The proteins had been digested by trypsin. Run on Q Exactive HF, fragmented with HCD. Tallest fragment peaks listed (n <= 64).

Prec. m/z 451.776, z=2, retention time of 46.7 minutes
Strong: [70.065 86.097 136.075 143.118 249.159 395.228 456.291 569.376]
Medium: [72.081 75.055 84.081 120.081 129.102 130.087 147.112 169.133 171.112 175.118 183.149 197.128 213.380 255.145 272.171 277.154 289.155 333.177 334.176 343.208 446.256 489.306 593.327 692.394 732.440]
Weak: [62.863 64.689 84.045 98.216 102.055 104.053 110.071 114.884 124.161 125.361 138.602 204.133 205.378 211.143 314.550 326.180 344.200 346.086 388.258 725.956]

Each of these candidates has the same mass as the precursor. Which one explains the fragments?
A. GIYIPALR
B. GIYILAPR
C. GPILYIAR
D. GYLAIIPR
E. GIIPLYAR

B

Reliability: 0.99
Peak identities: 70.065 P immonium | 86.097 L/I immonium | 136.075 Y immonium | 143.118 a2 | 171.112 b2 | 175.118 y1 | 249.159 int(IY-CO) | 255.145 y2-NH3 | 272.171 y2 | 277.154 int(IY) | 326.180 y3-NH3 | 334.176 b3 | 343.208 y3 | 456.291 y4 | 569.376 y5 | 732.440 y6